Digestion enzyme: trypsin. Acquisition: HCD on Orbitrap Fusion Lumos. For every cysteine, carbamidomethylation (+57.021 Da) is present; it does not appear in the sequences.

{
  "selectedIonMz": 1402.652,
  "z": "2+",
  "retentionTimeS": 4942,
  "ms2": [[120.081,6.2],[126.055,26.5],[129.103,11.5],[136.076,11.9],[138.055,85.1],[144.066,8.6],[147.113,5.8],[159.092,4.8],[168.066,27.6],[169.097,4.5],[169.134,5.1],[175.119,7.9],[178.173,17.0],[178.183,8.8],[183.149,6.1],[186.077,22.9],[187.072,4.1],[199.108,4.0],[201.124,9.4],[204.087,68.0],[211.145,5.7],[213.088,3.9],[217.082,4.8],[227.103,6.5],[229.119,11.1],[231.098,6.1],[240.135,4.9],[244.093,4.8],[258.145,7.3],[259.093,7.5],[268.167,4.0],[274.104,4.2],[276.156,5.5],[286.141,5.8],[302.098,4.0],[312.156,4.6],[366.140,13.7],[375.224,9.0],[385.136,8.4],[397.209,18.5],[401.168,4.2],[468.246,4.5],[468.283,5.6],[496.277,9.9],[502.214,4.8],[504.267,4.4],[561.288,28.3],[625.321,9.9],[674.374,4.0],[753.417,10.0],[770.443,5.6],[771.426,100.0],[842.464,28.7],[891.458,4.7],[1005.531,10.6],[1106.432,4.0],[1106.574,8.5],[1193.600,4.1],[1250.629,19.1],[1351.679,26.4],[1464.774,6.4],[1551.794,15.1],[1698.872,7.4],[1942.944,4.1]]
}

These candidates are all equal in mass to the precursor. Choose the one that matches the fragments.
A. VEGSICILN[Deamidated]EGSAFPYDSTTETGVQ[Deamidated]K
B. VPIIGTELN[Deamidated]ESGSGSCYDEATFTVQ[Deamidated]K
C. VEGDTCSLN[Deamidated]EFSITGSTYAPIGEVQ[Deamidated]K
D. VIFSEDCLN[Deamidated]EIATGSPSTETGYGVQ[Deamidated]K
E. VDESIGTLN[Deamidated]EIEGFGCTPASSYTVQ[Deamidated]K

The answer is C, VEGDTCSLN[Deamidated]EFSITGSTYAPIGEVQ[Deamidated]K. Matched b and y ions: 5 for A, 3 for B, 22 for C, 3 for D and 3 for E.

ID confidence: 95%
Explained peaks: 120.081: imm. F; 129.103: y1-H2O; 136.076: imm. Y; 147.113: y1; 169.097: internal AP; 183.149: internal PI-CO; 187.072: internal EG; 201.124: a2; 211.145: internal PI; 217.082: internal DT; 229.119: b2; 258.145: a3; 268.167: internal PIG; 274.104: internal GDT; 276.156: y2; 286.141: b3; 302.098: internal EGD; 375.224: y3; 397.209: internal PIGE; 401.168: b4; 496.277: internal PIGEV; 502.214: b5; 504.267: y4; 561.288: y5; 625.321: internal PIGEVQ[Deamidated]; 674.374: y6; 753.417: y7-H2O; 771.426: y7; 842.464: y8; 1005.531: y9; 1106.432: b10; 1106.574: y10; 1193.600: y11; 1250.629: y12; 1351.679: y13; 1464.774: y14; 1551.794: y15; 1698.872: y16; 1942.944: y18